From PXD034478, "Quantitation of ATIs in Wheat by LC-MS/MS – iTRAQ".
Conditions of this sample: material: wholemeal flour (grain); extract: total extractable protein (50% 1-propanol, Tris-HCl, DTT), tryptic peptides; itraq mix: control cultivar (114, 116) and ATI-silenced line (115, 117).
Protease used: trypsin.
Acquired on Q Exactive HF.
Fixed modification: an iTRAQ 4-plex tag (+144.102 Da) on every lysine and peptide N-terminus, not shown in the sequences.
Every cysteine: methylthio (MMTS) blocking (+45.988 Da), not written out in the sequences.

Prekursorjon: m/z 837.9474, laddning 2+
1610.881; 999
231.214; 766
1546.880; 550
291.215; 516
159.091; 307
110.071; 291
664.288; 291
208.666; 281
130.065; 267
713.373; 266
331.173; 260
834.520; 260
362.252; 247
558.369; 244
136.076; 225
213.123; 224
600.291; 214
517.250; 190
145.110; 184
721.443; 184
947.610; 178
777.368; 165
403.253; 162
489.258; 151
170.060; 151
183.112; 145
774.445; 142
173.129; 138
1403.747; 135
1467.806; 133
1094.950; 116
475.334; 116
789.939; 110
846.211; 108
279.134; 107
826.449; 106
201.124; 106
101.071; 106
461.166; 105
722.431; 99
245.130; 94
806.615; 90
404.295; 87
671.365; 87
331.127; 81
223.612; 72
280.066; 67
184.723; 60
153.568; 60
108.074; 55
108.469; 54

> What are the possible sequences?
{"GEWM(+15.99)LLYM(+15.99)LAK": "99%"}

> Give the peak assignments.
- y1, 291.215
- immonium W, 159.091
- b4, 664.288
- b5-CH4SO, 713.373
- b2, 331.173
- y6-CH4SO, 834.520
- y2, 362.252
- y4-CH4SO, 558.369
- immonium Y, 136.076
- b4-CH4SO, 600.291
- b3, 517.250
- cleaved tag, 145.110
- y7-CH4SO, 947.610
- b5, 777.368
- a3, 489.258
- y3, 475.334

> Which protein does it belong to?
Caleosin (TRITD_2Bv1G189460, A0A9R1PUL2, Triticum turgidum), residues 256 to 266; number of other genes with the same peptide: 2.

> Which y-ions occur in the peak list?
y1, y2 and y3.

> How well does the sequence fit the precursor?
m/z calculated: 837.9455. Resulting error: +2.3 ppm.

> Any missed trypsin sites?
None present.